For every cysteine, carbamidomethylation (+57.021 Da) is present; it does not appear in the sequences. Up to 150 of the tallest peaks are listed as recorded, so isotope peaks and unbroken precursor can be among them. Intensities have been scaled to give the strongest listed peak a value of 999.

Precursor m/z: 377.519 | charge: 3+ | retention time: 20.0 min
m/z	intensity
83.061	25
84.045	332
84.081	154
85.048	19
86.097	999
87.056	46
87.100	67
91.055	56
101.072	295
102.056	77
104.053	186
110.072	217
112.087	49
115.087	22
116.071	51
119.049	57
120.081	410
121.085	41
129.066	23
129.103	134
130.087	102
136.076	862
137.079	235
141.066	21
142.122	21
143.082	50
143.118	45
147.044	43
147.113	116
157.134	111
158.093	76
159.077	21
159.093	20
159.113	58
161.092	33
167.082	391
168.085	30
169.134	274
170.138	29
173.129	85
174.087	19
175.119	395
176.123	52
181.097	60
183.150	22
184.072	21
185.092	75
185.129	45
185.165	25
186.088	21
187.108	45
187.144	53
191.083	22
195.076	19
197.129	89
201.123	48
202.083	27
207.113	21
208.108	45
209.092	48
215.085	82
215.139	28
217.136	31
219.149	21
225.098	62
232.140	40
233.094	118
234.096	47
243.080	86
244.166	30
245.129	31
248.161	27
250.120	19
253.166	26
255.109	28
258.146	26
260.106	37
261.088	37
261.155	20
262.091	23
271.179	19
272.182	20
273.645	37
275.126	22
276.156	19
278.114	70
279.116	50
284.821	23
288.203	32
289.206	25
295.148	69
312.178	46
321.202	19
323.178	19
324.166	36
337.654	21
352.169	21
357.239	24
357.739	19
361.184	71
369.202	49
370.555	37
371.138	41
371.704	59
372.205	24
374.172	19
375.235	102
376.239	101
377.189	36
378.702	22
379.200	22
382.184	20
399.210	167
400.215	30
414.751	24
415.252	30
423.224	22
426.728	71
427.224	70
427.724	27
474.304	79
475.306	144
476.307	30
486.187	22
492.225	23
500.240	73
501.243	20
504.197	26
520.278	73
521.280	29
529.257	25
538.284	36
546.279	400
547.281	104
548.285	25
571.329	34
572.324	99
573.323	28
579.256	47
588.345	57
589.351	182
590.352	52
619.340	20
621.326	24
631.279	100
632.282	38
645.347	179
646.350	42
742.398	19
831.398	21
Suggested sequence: EMQPVFSHR - 99%
Modified residues: none
Theoretical neutral mass: 1129.5339 Da
Matched intensity: 34%
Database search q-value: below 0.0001
Observed mass: 1129.535 Da
Assignments:
84.045 Imm-E-H2O
85.048 Imm-E-H2O M+1
101.072 Imm-Q
102.056 a1
104.053 Imm-M
110.072 Imm-H
112.087 Imm-R-NH3
120.081 Imm-F
121.085 Imm-F M+1
158.093 y1-NH3
175.119 y1
176.123 y1 M+1
233.094 a2
234.096 a2 M+1
243.080 b2-H2O
261.088 b2
273.645 y4++
295.148 y2-NH3
312.178 y2
323.178 y5++
371.138 b3-H2O
371.704 y6++
372.205 y6++ M+1
382.184 y3-NH3
399.210 y3
400.215 y3 M+1
426.728 y7-H2O++
427.224 y7-NH3++
427.724 y7-NH3++ M+1
529.257 y4-NH3
546.279 y4
547.281 y4 M+1
548.285 y4 M+2
645.347 y5
646.350 y5 M+1
742.398 y6

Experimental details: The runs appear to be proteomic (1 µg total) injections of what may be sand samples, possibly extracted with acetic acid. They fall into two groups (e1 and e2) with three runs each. Protease for the digest: trypsin. Fragmentation = HCD.